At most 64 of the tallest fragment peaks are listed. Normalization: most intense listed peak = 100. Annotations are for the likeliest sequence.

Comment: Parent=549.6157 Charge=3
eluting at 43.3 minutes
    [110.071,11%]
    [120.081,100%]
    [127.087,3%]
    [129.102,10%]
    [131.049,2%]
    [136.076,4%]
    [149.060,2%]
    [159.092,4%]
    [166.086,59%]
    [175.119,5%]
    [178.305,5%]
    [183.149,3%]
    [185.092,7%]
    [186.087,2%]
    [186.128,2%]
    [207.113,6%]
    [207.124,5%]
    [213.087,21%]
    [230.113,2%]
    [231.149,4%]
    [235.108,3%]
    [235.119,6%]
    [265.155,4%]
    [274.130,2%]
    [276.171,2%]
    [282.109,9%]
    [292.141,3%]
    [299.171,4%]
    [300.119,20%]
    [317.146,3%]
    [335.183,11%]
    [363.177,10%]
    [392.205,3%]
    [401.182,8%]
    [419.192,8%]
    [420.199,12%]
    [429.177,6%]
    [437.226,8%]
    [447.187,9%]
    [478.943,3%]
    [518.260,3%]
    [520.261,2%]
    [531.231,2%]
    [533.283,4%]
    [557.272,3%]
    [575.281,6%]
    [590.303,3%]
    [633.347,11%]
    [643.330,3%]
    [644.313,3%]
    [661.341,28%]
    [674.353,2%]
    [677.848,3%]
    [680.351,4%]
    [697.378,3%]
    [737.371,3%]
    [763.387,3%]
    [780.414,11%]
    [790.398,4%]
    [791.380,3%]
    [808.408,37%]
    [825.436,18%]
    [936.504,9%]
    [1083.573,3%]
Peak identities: 110.071 [Imm-H], 120.081 [Imm-F], 166.086 [y1], 185.092 [PD-CO internal], 186.087 [GQ internal], 207.113 [SF-CO internal], 207.124 [PH-CO internal], 213.087 [PD internal], 235.108 [SF internal], 235.119 [PH internal], 265.155 [y2], 276.171 [FK internal], 282.109 [PDS-H2O internal], 292.141 [GPH internal], 299.171 [GQL internal], 300.119 [PDS internal], 335.183 [a4], 363.177 [b4], 392.205 [a5], 420.199 [b5], 447.187 [PDSF internal], 531.231 [b6-NH3], 533.283 [PHGQL internal], 633.347 [a7], 643.330 [b7-H2O], 644.313 [b7-NH3], 661.341 [b7], 680.351 [PHGQLF internal], 780.414 [a8], 790.398 [b8-H2O], 791.380 [b8-NH3], 808.408 [b8], 936.504 [b9]
Interpretation: AGPHGQLFKPDSFVF
Assignment confidence: firm, 99%
Modified residues: none | Formula: C79H111N19O20 | Explained intensity: 75% | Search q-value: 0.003 | Measured neutral mass: 1645.825 Da | Residues the ladder does not order: A1-H4, Q6-L7, P10-F13

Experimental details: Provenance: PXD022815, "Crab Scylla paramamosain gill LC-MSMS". Material from Scylla paramamosain was analysed. For digestion, trypsin was used. Instrument used: Orbitrap Fusion Lumos. Fragmentation used: HCD.